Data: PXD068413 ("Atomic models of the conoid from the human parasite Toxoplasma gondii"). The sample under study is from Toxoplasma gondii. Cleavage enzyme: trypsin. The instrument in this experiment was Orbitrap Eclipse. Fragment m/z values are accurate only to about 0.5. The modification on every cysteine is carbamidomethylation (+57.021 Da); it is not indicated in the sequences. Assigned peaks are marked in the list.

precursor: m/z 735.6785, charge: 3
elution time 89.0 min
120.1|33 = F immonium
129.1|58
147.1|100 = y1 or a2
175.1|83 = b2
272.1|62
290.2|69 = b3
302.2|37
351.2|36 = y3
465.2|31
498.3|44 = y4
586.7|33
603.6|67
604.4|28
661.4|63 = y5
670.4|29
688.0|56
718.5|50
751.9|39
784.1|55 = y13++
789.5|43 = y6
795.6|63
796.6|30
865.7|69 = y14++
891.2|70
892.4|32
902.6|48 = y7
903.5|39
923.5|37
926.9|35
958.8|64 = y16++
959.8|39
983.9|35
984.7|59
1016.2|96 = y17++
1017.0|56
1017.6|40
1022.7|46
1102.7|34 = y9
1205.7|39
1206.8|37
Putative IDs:
  SSDADYLVDHSIIQYFM[Oxidation]GK, confident
Modified residues: oxidation on M17; Calculated mass: 2204.0096 Da; Precursor error: +1.9 ppm; Bonds covered: 10 of 18; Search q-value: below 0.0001; Source protein: SCO1/SenC protein (TGME49_257440, S8F0Q8); Location: 488-506; Organism: Toxoplasma gondii; Observed mass: 2204.014 Da